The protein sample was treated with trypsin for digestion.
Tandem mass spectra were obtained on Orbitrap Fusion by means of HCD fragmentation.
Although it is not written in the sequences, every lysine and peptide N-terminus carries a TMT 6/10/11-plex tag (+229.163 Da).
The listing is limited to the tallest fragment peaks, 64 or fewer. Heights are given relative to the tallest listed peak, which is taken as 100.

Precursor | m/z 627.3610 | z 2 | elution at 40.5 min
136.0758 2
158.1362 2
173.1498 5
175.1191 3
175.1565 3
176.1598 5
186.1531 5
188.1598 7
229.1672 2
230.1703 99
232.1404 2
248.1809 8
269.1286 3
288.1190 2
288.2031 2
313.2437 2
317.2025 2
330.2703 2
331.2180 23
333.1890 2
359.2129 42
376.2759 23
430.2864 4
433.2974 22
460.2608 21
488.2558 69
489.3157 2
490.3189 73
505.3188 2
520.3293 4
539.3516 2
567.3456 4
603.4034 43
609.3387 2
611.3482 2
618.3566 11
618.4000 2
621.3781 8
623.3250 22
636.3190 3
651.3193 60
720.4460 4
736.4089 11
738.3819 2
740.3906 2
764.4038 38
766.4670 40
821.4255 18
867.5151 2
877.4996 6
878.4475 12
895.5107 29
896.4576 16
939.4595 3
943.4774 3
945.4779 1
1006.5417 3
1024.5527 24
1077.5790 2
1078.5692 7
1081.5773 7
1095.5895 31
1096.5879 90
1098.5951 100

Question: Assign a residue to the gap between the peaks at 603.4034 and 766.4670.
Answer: Here the gap is 163.0636, a match for tyrosine (Y) with its residue mass of 163.0633.

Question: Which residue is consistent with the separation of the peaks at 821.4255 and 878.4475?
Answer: It works out to 57.0220, which fits glycine (G) (residue mass 57.0215).

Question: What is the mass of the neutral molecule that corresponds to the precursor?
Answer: 1252.707 Da, obtained as 2 × (m/z − 1.00728).

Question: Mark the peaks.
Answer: 136.0758 is immonium Y, 230.1703 is tag ion, 331.2180 is a1, 359.2129 is b1, 376.2759 is y1, 433.2974 is y2, 460.2608 is a2, 488.2558 is b2, 490.3189 is y3, 603.4034 is y4, 618.3566 is precursor-H2O++, 623.3250 is a3, 651.3193 is b3, 736.4089 is a4, 764.4038 is b4, 766.4670 is y5, 821.4255 is b5, 877.4996 is y6-H2O, 878.4475 is b6, 895.5107 is y6

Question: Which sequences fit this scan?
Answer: EEYLGGK
Certainty: 0.99